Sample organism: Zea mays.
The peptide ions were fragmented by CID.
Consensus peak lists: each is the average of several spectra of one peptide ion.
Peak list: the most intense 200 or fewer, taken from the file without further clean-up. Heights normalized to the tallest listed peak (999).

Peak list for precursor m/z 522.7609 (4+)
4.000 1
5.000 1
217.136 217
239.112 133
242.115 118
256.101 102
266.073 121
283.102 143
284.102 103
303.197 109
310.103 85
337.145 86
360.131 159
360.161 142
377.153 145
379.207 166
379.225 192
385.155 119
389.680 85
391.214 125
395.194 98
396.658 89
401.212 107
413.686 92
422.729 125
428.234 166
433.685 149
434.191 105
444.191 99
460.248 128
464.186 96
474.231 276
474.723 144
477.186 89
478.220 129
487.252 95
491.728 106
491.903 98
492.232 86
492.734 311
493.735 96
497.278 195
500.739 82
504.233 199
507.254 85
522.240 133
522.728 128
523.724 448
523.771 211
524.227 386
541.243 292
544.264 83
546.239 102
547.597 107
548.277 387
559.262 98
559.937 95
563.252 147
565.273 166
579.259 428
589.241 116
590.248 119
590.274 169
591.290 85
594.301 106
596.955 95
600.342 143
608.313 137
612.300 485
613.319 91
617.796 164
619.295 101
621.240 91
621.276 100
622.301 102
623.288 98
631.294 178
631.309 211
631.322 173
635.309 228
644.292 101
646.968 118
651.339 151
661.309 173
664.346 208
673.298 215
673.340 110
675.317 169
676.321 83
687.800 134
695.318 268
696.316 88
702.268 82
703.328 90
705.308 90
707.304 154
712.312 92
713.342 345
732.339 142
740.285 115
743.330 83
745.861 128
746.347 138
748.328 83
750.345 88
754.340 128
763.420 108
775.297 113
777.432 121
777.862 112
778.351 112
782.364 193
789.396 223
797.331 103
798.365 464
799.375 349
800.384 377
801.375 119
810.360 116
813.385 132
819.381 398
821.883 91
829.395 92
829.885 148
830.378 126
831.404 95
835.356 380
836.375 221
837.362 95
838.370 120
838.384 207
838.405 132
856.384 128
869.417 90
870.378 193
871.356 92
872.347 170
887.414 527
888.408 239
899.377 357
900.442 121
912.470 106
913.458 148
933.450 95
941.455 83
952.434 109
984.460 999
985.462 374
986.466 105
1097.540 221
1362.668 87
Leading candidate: NGQLGQQQHLPSSTDGHGVK (confidence 99%)
Modified residues: none; Molecular formula: C86H138N30O31; Intensity explained: 31%; Cleavages seen: 13 of 19; Order not shown by the fragments: N1-Q3, G5-Q6, G16-H17, G18-K20
Identified fragments: 283.102 -> b3-17, 303.197 -> y3, 379.207 -> int. QHL, 395.194 -> b4-18, 492.734 -> y10^2+, 497.278 -> y5, 507.254 -> int. QQHL, 522.240 -> int. QQQH, 544.264 -> b10-17^2+, 559.262 -> y16^3+, 594.301 -> y6-18, 596.955 -> y17^3+, 612.300 -> y6, 617.796 -> y12^2+, 695.318 -> y7-18, 696.316 -> y7-18 M+1, 713.342 -> y7, 745.861 -> y14^2+, 782.364 -> y8-18, 800.384 -> y8, 801.375 -> y15-17^2+, 829.395 -> y16-18^2+, 829.885 -> y16-17^2+, 830.378 -> y16-17^2+ M+1, 836.375 -> b8-18, 837.362 -> b8-17, 838.405 -> y16^2+, 869.417 -> y9-18, 870.378 -> y9-17, 887.414 -> y9, 888.408 -> y9 M+1, 984.460 -> y10, 985.462 -> y10 M+1, 986.466 -> y10 M+2, 1097.540 -> y11, 1362.668 -> y13